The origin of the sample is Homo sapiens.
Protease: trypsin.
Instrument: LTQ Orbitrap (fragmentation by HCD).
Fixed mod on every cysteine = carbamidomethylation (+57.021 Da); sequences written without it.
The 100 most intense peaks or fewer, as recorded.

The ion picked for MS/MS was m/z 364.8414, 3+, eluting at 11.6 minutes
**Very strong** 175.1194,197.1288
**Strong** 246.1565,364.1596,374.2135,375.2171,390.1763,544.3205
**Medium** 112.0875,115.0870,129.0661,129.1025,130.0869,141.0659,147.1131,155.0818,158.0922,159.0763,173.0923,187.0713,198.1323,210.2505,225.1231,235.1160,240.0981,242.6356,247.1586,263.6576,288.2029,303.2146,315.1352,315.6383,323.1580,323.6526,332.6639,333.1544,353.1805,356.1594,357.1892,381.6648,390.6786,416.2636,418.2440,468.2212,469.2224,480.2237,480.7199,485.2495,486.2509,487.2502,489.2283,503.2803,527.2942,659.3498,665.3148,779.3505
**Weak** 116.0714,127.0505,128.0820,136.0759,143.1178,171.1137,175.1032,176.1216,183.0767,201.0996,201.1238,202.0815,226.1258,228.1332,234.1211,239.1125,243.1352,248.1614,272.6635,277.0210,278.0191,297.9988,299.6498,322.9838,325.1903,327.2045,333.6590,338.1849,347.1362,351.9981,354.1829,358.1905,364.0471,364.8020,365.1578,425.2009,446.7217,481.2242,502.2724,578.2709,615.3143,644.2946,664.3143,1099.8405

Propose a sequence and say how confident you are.
EALNSCN(deam)KR
Confidence: 99%

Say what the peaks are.
112.0875 = imm. R-NH3, 158.0922 = y1-NH3, 173.0923 = a2, 175.1194 = y1, 176.1216 = y1 M+1, 183.0767 = b2-H2O, 303.2146 = y2, 333.1544 = y5 2+, 333.6590 = y5 2+ M+1, 381.6648 = y6-NH3 2+, 390.1763 = y6 2+, 390.6786 = y6 2+ M+1, 418.2440 = y3, 446.7217 = y7 2+, 578.2709 = y4, 665.3148 = y5, 779.3505 = y6